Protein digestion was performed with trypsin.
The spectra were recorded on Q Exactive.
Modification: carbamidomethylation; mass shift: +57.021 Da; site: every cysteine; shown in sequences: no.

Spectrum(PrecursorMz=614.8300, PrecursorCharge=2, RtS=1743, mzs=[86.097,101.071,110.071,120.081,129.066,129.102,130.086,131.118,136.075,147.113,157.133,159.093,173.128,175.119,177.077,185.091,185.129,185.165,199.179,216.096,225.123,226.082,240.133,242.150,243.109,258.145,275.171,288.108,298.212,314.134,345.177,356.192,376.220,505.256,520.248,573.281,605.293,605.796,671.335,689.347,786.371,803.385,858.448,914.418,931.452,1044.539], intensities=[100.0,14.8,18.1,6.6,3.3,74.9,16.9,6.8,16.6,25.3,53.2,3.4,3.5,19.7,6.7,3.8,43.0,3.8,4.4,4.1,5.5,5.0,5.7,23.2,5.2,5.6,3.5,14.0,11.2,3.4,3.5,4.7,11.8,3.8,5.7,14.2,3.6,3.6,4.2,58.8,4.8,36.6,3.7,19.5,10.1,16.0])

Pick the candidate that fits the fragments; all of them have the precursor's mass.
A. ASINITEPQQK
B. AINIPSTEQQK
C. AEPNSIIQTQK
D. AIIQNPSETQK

D, i.e. AIIQNPSETQK. For the b and y ions, the match counts are 2 for A, 4 for B, 3 for C and 11 for D.

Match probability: 99%
Annotated peaks: immonium L/I at 86.097 | y1-H2O at 129.102 | y6 at 689.347 | a2 at 157.133 | b2 at 185.129 | y7 at 803.385 | y1 at 147.113 | int IQ at 242.150 | y8-NH3 at 914.418 | y1-NH3 at 130.086 | y9 at 1044.539 | immonium Q at 101.071 | y3 at 376.220 | b3 at 298.212 | y8 at 931.452 | y2-NH3 at 258.145 | int QN at 243.109 | y7-NH3 at 786.371 | int IQN at 356.192 | y6-H2O at 671.335 | y4 at 505.256 | int PS at 185.091 | y2 at 275.171 | y6++ at 345.177 | int PSE at 314.134